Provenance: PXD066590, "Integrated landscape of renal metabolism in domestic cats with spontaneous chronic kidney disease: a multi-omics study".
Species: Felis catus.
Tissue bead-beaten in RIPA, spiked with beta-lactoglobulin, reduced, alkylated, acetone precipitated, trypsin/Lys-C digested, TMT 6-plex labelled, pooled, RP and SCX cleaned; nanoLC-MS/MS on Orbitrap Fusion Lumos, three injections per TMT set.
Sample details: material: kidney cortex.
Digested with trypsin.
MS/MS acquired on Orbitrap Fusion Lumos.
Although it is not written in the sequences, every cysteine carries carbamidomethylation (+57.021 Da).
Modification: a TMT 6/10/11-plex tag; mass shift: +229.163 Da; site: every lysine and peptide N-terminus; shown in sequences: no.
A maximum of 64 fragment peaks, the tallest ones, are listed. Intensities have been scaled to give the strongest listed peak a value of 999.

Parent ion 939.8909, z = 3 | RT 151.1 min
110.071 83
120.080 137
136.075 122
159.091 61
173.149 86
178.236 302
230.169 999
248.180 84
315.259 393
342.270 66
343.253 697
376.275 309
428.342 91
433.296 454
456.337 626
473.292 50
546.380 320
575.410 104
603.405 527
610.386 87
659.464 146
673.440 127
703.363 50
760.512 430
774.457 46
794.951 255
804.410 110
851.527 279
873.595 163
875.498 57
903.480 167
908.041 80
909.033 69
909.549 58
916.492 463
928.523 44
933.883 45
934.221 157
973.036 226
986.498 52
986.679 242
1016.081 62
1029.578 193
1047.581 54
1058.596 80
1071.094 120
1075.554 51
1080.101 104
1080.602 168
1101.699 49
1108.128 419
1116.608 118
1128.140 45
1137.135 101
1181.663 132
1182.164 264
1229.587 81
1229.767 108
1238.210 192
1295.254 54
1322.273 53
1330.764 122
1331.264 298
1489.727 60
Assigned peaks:
* 376.275 = y1 +K
* 433.296 = y2 +G
* 546.380 = y3 +I
* 659.464 = y4 +I
* 760.512 = y5 +T
* 873.595 = y6 +I
* 986.679 = y7 +L
* 1101.699 = y8 +D
* 1229.767 = y9 +Q
* 851.527 = y11^2 +KD
* 909.033 = y12^2 +D
* 1108.128 = y16^2
* 1181.663 = y17^2 +F
* 1238.210 = y18^2 +I
* 343.253 = b1 +I
* 456.337 = b2 +I
* 603.405 = b3 +F
* 1116.608 = b8
* 794.951 = b10^2 +KD
* 916.492 = b12^2 +QD
* 973.036 = b13^2 +L
* 1029.578 = b14^2 +I
* 1080.101 = b15^2 +T
* 1071.094 = b15-18^2
* 315.259 = a1
* 428.342 = a2
* 575.410 = a3
* 933.883 = prec-18^3
* 934.221 = prec-17^3
* 473.292 = internal DK
* 120.080 = immonium F
* 230.169 = cleaved tag
* 1080.602 = b15^2 iso1
* 1182.164 = y17^2 iso1
Proposed peptide: IIFPTAEDKDQDLITIIGK
Certainty: secure
Molecular formula: C121[13C]12H220N25[15N]3O37
Theoretical neutral mass: 2816.6508 Da
Precursor mass error: +0.0 ppm
Bonds covered: 14 of 18
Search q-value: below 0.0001
Residues whose order the peaks leave open: P4-E7, K9-D10